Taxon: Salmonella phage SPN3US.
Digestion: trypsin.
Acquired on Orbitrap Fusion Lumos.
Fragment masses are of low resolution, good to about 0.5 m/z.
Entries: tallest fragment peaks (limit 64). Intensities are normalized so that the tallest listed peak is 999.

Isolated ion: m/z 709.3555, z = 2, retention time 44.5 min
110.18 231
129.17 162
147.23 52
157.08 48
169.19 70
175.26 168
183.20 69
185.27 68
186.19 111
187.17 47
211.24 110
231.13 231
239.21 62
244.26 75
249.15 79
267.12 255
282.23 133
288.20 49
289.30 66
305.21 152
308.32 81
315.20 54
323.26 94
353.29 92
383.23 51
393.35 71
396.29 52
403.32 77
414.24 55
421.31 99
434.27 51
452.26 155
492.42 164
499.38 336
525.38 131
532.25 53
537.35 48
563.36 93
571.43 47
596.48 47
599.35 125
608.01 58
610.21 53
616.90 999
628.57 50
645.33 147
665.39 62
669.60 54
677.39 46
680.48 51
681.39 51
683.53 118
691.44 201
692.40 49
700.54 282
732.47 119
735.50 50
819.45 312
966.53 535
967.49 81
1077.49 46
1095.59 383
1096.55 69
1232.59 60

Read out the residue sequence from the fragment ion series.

For the precursor at m/z 709.3555 in charge state 2+, the neutral mass is 1416.696 Da.

For the y series, read from the C-terminus and start from water plus a proton (19.018):
y1 175.26: +156.24 = R
y3 403.32: +228.06 = perhaps D + L/I, or E + V, or M + P, or N + N (order unknown)
y4 532.25: +128.93 = E
y5 645.33: +113.08 = L/I
y6 732.47: +87.14 = S
y7 819.45: +86.98 = S
y8 966.53: +147.08 = F
y9 1095.59: +129.06 = E
y10 1232.59: +137.00 = H
End of the y ladder to MH+: 185.11 = perhaps A + N, or G + K/Q (order unknown)

b series | from N-terminus | start H+ (1.007):
b2 186.19: +185.18 = perhaps A + N, or G + K/Q (order unknown)
b3 323.26: +137.07 = H
b4 452.26: +129.00 = E
b5 599.35: +147.09 = F

These singly charged ions give only part of the sequence: {185.18}HEFSSLE{228.06}R. Each L may be isoleucine.

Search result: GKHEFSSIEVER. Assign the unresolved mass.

185.18 Da is GK, whose residues add up to 185.116.
228.06 Da is VE, whose residues add up to 228.111.
The peptide's calculated mass is 1416.700 Da.

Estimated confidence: 99%
Labelled peaks: 110.18: imm(H), 157.08: y1-H2O, 169.19: b2-NH3, 175.26: y1, 186.19: b2, 305.21: b3-H2O, 323.26: b3, 403.32: y3, 434.27: b4-H2O, 452.26: b4, 499.38: b9-H2O^2+, 532.25: y4, 571.43: a5, 599.35: b5, 616.90: y10^2+, 645.33: y5, 700.54: prec-H2O^2+, 732.47: y6, 819.45: y7, 966.53: y8, 967.49: y8 iso1, 1077.49: y9-H2O, 1095.59: y9, 1232.59: y10